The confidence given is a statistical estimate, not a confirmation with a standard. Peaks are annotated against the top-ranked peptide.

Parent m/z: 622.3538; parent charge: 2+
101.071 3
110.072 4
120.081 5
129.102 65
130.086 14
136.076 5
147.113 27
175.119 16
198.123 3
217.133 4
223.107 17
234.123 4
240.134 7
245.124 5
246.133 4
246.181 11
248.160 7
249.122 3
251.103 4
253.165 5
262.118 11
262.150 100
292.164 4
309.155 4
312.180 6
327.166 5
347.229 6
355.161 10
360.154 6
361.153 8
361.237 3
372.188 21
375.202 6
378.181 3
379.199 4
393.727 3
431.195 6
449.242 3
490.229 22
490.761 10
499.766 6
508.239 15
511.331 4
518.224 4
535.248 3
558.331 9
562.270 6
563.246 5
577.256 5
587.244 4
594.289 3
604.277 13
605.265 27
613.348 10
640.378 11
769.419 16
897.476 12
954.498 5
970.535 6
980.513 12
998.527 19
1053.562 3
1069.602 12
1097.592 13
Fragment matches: 101.071 Imm-Q; 129.102 y1-H2O; 130.086 y1-NH3; 147.113 y1; 246.181 y2; 253.165 b2-NH3; 312.180 b5-NH3²⁺; 347.229 y3; 449.242 b7²⁺; 490.761 b8-H2O²⁺; 499.766 b8²⁺; 511.331 b4; 613.348 prec-H2O²⁺; 640.378 b5; 769.419 b6; 897.476 b7; 970.535 a8; 980.513 b8-H2O; 998.527 b8; 1069.602 a9; 1097.592 b9
Candidate: LRQIEEQTVK
Confidence in the match: near certain, 99%
Modified residues: none | Formula: C53H94N16O18 | Calculated monoisotopic mass: 1242.6932 Da | Error: -0.1 ppm | Intensity explained: 40% | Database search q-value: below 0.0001 | Neutral mass: 1242.693 Da

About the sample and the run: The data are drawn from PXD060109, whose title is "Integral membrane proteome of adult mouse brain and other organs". Sample origin: Mus musculus. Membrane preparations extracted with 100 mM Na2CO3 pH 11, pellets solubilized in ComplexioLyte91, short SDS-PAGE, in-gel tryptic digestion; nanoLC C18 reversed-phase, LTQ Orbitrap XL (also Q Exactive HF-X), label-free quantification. Sample details: genotype: wild type; material: kidney; extract: integral membrane fraction (carbonate-extracted); time: adult. Protease: trypsin.